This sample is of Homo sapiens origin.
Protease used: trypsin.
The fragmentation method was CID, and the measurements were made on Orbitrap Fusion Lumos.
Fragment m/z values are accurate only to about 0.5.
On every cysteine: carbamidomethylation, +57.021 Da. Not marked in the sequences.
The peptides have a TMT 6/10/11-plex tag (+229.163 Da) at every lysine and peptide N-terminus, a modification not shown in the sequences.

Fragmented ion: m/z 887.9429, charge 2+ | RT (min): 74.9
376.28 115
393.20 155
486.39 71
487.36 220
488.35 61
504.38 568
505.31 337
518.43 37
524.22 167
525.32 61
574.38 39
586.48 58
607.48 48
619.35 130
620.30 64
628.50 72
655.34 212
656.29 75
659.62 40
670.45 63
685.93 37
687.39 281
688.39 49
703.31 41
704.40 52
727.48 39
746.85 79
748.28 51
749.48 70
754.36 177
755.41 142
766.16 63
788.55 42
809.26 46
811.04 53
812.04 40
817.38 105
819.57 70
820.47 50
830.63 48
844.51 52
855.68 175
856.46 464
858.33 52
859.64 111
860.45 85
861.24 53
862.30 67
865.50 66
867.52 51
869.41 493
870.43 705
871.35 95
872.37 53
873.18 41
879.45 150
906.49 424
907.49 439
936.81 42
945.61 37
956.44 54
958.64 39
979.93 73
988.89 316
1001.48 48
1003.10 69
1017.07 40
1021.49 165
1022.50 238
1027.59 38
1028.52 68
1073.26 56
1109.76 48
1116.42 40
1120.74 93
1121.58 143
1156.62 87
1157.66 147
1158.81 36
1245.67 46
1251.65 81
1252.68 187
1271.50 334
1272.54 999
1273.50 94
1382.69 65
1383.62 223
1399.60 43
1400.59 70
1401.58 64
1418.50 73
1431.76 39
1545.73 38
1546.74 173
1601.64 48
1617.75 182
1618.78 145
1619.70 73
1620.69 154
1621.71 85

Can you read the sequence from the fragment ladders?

The precursor at m/z 887.9429, charge 2+, has a neutral mass of 1773.871 Da.

y ions: C-terminus first, starting mass water plus a proton (19.018):
y1 376.28: +357.26 = K(+229.16)
y2 504.38: +128.10 = Q
y3 619.35: +114.97 = D
y4 748.28: +128.93 = E
y5 819.57: +71.29 = A
y6 906.49: +86.92 = S
y7 1021.49: +115.00 = D
y8 1120.74: +99.25 = V
y9 1251.65: +130.91 = M
y10 1382.69: +131.04 = M
Last y ion to whole peptide (MH+): 392.19 = Y with the terminal +229.16

b ladder as read from the N-terminus, with a proton (1.007) as the base:
b1 393.20: +392.19 = Y with the terminal +229.16
b2 524.22: +131.02 = M
b3 655.34: +131.12 = M
b4 754.36: +99.02 = V
b5 869.41: +115.05 = D
b6 956.44: +87.03 = S
b7 1027.59: +71.15 = A
b8 1156.62: +129.03 = E
b9 1271.50: +114.88 = D
b10 1399.60: +128.10 = Q
MH+ minus water minus the last b ion: 357.27 = K(+229.16)

The matching sequence is YMMVDSAEDQK, which has a calculated mass of 1773.868 Da.

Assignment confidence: secure
What each peak is: 504.38 is y2, 869.41 is b5, 906.49 is y6, 1271.50 is b9, 487.36 is y2-NH3, 655.34 is b3, 754.36 is b4, 524.22 is b2, 1021.49 is y7, 393.20 is b1, 619.35 is y3, 376.28 is y1, 1120.74 is y8, 1156.62 is b8, 1251.65 is y9, 656.29 is b3 13C, 486.39 is y2-H2O, 819.57 is y5, 1382.69 is y10, 620.30 is y3 13C, 488.35 is y2-NH3 13C, 525.32 is b2 13C, 956.44 is b6, 748.28 is y4, 1399.60 is b10, 1027.59 is b7